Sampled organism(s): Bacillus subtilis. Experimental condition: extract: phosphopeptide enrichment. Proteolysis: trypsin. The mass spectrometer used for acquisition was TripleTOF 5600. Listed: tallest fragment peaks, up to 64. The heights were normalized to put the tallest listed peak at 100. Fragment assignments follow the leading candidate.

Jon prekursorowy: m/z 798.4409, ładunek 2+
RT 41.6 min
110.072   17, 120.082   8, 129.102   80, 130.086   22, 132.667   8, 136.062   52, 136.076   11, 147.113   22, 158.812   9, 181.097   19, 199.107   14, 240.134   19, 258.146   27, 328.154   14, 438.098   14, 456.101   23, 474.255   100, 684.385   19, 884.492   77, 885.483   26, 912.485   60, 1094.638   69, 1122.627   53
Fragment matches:
  129.102 y1-H2O
  130.086 y1-NH3
  147.113 y1
  258.146 y2-H2O
  474.255 y4
  684.385 y6
  884.492 a10
  912.485 b10
  1094.638 a12
  1122.627 b12
Sequences that fit:
1. RSGASVSGPIPLPTEK	tentative, 60%